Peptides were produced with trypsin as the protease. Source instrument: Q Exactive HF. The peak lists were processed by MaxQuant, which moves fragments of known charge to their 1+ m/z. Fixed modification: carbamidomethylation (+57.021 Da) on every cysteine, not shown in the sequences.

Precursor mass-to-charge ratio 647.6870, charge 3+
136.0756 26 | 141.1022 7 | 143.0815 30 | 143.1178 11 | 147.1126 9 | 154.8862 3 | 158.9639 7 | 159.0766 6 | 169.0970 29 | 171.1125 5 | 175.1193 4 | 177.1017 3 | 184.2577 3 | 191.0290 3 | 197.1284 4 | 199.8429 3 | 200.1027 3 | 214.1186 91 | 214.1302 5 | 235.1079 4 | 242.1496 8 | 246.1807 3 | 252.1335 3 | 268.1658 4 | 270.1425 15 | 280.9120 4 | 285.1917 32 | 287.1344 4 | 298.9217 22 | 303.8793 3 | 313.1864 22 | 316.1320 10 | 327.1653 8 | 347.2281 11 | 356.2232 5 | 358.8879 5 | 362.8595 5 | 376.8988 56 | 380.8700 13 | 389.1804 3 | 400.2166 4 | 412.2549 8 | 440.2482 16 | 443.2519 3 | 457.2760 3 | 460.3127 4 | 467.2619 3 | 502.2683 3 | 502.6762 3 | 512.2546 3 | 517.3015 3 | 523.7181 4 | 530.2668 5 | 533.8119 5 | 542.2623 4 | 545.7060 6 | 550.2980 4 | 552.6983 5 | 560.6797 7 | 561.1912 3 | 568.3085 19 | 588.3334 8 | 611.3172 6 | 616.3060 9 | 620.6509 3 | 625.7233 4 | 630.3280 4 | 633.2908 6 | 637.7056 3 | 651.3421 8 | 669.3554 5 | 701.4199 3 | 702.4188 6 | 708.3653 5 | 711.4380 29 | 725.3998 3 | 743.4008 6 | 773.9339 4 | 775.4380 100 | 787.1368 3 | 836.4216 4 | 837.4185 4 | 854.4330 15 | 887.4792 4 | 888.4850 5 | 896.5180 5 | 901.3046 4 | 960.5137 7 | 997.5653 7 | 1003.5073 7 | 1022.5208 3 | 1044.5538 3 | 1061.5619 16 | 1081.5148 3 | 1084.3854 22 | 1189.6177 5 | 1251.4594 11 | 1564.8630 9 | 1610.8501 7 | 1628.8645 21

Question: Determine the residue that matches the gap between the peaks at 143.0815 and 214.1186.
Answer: Peak-to-peak difference 71.0371; matches alanine (A), residue mass 71.0371.

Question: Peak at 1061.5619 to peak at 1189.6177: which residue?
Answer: The residue mass of glutamine (Q) is 128.0586, which matches the gap of 128.0558.

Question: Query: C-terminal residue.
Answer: Lysine [K].

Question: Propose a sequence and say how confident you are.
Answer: AAAVPATGLQTGQPAM[Oxidation]ITVK
How sure: high

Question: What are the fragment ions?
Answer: {"b2": 143.08, "y1": 147.11, "b3": 214.12, "internal-AAV": 242.15, "y2": 246.18, "internal-PAT-H2O": 252.13, "internal-AVP": 268.17, "internal-PAT": 270.14, "a4": 285.19, "internal-QTG": 287.13, "b4": 313.19, "internal-PAM[Oxidation]": 316.13, "internal-PATG": 327.17, "y3": 347.23, "internal-TGLQ": 400.22, "internal-PATGL": 440.25, "y4": 460.31, "internal-PAM[Oxidation]IT": 530.27, "internal-PATGLQ": 568.31, "y7-CH4SO": 711.44, "y7": 775.44, "y9-CH4SO": 896.52, "y9": 960.51, "y10-CH4SO": 997.57, "y10": 1061.56, "y11": 1189.62, "y16-CH4SO": 1564.86, "y16-H2O": 1610.85, "y16": 1628.86}